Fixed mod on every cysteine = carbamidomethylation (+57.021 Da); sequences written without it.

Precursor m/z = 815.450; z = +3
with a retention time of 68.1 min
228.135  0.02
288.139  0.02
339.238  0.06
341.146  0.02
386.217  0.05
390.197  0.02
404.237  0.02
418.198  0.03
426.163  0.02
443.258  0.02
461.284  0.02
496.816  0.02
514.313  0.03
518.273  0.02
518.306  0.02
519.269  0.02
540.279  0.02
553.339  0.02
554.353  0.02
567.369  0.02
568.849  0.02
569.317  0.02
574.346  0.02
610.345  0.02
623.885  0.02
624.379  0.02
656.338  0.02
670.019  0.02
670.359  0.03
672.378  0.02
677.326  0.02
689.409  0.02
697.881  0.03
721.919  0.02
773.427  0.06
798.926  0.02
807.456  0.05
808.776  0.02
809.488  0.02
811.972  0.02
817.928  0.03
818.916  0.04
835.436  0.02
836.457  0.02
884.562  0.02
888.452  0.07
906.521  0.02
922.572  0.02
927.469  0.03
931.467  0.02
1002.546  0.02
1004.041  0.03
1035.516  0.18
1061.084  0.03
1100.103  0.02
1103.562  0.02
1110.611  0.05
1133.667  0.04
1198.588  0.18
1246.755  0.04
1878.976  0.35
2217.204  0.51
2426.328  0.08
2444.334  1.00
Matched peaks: y3 386.217; y4 514.313; y7 773.427; y8 888.452; y9 1035.516; y9^2+ 518.273; y10 1198.588; y11^2+ 656.338; y17 1878.976; y18^2+ 1004.041; y20 2217.204; b2 228.135; b11 1133.667; b12 1246.755; b12^2+ 623.885; b15^2+ 836.457; y17-NH3^2+ 931.467; y20-H2O^2+ 1100.103; parent 2444.334; int. PLK 339.238
ID: NLPLKPLGSNVLYFDGTTKPNR, 90%
Molecular formula: C111H178N30O32
Cleavages seen: 10 of 21
Organism: Flavobacterium johnsoniae
Precursor neutral mass: 2443.328 Da
Order taken from the database: N1-L2, P3-L4, P6-V11, G16-T18, P20-R22

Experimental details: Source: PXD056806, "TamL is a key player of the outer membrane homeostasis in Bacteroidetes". The sample derives from Flavobacterium johnsoniae. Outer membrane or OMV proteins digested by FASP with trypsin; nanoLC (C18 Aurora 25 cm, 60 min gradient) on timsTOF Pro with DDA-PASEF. The sample: medium: CYE medium. Enzyme used for proteolysis: trypsin. The measurements were made on timsTOF Pro.